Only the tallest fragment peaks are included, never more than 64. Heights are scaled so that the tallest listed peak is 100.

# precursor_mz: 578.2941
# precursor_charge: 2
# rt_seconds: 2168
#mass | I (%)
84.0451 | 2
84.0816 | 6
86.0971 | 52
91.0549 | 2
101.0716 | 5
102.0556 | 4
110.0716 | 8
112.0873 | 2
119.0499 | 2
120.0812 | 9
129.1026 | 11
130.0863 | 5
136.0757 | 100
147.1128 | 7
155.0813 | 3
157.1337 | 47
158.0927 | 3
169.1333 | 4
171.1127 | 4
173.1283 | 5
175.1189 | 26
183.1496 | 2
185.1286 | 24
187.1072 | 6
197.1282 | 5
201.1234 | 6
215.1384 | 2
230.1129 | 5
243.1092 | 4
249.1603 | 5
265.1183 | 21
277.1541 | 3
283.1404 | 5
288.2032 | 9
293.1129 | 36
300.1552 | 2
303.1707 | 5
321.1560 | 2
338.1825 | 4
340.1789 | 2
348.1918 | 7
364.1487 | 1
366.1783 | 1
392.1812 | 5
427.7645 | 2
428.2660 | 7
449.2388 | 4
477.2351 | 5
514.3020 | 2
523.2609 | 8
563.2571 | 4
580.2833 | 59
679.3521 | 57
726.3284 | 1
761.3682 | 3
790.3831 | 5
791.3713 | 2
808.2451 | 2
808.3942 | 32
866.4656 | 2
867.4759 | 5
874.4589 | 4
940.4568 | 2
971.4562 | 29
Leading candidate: ALYEVGGQYR
Confidence: 99%
Modifications: none
Elemental formula: C52H78N14O16
Calculated mass: 1154.5720 Da
Precursor error: +1.4 ppm
Bond coverage: 7 of 9
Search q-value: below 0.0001
Organism: Myxococcus xanthus
Neutral mass: 1154.574 Da
Peak identities: imm E-H2O (84.0451) | imm L/I (86.0971) | imm Q (101.0716) | imm E (102.0556) | imm R-NH3 (112.0873) | imm Y (136.0757) | a2+ (157.1337) | y1-NH3+ (158.0927) | y1+ (175.1189) | b2+ (185.1286) | internal GGQ (243.1092) | internal LY-CO (249.1603) | internal YE-CO (265.1183) | internal LY (277.1541) | internal YE (293.1129) | y2-NH3+ (321.1560) | y2+ (338.1825) | y6++ (340.1789) | b3+ (348.1918) | internal YEV (392.1812) | a4+ (449.2388) | b4+ (477.2351) | y4+ (523.2609) | y5-NH3+ (563.2571) | y5+ (580.2833) | y6+ (679.3521) | y7-H2O+ (790.3831) | y7-NH3+ (791.3713) | y7+ (808.3942) | y8+ (971.4562)

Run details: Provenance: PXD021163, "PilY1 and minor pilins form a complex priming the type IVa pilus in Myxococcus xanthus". The sample analysed here came from Myxococcus xanthus DK 1622. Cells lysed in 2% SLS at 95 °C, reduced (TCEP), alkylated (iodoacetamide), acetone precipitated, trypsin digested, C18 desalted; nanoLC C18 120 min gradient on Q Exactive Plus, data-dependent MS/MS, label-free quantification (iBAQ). Conditions of this sample: strain: DK1622 derivative. The peptides come from proteins digested with trypsin.